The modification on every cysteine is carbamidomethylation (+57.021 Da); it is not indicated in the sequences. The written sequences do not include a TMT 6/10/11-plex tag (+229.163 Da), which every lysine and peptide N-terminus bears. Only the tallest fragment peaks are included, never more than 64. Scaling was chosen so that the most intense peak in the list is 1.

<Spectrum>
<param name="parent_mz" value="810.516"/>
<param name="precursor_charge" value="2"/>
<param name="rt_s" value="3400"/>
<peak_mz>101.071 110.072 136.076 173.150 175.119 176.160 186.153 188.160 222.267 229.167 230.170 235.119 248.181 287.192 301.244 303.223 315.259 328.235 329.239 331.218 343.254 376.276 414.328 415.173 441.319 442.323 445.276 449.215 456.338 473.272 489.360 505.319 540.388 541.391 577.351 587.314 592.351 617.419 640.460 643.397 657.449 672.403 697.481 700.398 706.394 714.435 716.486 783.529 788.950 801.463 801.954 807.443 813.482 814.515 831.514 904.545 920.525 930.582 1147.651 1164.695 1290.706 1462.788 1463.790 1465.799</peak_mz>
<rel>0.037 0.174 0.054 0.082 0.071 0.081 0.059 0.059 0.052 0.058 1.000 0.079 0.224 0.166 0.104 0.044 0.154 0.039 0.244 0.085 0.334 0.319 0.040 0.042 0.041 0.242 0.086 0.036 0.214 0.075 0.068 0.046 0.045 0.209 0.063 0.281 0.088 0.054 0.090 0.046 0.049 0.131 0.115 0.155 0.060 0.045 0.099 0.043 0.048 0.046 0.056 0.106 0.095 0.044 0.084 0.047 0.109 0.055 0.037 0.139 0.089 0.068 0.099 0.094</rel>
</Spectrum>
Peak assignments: 376.276 = y1 +K | 489.360 = y2 +L | 617.419 = y3 +Q | 716.486 = y4 +V | 831.514 = y5 +D | 930.582 = y6 +V | 1164.695 = y8 +PH | 343.254 = b1 +I | 456.338 = b2 +L | 904.545 = b6 | 315.259 = a1 | 449.215 = int. PHVD | 101.071 = Imm-Q | 110.072 = Imm-H | 230.170 = whole tag
Candidate: ILPHVDVQLK, almost certain, 99%
PTMs: only the fixed ones; Elemental formula: C70[13C]8H132N16[15N]2O18; Monoisotopic mass: 1619.0176 Da; Matched intensity: 39%; Protein: Isocitrate dehydrogenase [NADP], mitochondrial (Idh2, P54071); Taxon: Mus musculus; Observed mass: 1619.017 Da; Termini: one end was not made by the enzyme; Stretches of unproven order: P3-H4

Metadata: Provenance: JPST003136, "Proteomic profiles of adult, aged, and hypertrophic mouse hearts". The specimen is from Mus musculus. Conditions of this sample: strain: C57BL/6J; material: heart left ventricle. The peptides come from proteins digested with trypsin. Precursors were fragmented using HCD; instrument: Q Exactive.